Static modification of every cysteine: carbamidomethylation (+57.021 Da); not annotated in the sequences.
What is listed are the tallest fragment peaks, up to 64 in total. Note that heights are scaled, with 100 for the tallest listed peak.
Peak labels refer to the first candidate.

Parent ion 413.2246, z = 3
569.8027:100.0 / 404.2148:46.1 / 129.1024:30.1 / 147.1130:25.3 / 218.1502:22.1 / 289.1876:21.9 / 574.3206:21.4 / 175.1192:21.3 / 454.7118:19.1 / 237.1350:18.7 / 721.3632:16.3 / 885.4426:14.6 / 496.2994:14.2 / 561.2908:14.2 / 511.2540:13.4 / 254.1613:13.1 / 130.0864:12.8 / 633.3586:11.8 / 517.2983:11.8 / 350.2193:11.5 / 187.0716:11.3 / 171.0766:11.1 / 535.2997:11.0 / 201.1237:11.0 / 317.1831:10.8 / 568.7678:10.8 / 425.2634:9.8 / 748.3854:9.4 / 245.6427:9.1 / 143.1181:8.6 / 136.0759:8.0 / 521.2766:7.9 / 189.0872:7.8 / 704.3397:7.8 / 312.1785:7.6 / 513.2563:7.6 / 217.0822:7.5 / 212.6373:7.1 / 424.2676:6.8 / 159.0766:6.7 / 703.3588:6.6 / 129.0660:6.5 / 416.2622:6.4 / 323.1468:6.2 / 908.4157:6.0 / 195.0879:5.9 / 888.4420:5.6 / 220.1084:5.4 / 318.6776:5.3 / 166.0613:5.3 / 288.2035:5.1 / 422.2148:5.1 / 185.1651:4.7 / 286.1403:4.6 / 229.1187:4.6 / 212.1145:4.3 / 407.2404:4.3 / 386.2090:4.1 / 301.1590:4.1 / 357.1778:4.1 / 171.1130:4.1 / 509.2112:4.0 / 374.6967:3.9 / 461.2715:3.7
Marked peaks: 147.1130: y1 +K, 218.1502: y2 +A, 289.1876: y3 +A, 404.2148: y4 +D, 517.2983: y5 +L, 574.3206: y6 +G, 703.3588: y7 +E, 888.4420: y9 +GQ, 513.2563: y10^2+ +H, 350.2193: b3 +LVH, 407.2404: b4 +G, 535.2997: b5 +Q, 721.3632: b7 +EG, 129.1024: y1-18, 130.0864: y1-17, 201.1237: y2-17, 704.3397: b7-17, 185.1651: a2, 286.1403: internal-GLD, 323.1468: internal-HGQ, 357.1778: internal-GLDA, 422.2148: internal-VHGQ
Match: LVHGQEGLDAAK
Chance of being right: 0.99
Modified residues: none
Theoretical neutral mass: 1236.6463 Da
Precursor error: +4.6 ppm
Cleavages seen: 10 of 11
Order not shown by the fragments: L1-V2
Probably mixed in: TDLCDHALHR [z=3] - 175.1192: y1, 217.0822: b2, 312.1785: y2, 425.2634: y3, 496.2994: y4, 633.3586: y5, 748.3854: y6, 908.4157: y7

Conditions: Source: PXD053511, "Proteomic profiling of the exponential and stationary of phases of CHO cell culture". Species: Cricetulus griseus. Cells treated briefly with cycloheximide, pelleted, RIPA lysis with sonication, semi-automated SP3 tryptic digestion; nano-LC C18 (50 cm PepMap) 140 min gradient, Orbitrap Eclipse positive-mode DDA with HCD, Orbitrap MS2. Experimental condition: strain: CHO-K1GS (non-antibody producing); material: cell pellet; medium: CD FortiCHO with 4 mM L-glutamine; treatment: cycloheximide before harvest; dose: 100 µg/ml for 5 min; time: 96 h (exponential phase). The enzyme used for digestion was trypsin. Precursors were fragmented using HCD; instrument: Orbitrap Eclipse.